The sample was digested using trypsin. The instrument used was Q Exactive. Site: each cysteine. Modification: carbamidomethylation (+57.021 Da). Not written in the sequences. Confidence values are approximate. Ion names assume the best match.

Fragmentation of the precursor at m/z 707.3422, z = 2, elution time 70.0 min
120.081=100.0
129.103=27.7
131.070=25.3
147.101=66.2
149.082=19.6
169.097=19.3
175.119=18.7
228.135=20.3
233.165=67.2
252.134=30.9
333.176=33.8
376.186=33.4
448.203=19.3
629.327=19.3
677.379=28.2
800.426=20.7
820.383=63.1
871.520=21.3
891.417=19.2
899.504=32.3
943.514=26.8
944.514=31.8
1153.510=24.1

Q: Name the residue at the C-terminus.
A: K = lysine.

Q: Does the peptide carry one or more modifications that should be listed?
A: Yes, record deamidation on N10.

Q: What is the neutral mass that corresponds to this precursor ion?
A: It is 1412.670 Da, since (m/z − 1.00728) × 2 gives that value.

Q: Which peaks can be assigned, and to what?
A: 333.176 y3, 448.203 y4, 820.383 y8, 891.417 y9, 1153.510 y11, 376.186 b3, 129.103 y1-H2O, 233.165 a2, 120.081 immonium F

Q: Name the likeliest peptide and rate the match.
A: LFDFAGLMAN(+0.98)GEK [0.98]

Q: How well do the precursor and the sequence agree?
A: Error +3.7 ppm vs. calculated m/z 707.3396.

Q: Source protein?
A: tRNA-cytidine(32) 2-sulfurtransferase (ttcA, Q57DS4), residues 274 to 286.

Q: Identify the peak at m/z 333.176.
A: m/z 333.176, ion y3, the last 3 residues (GEK), charge 1+.

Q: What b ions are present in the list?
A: b3.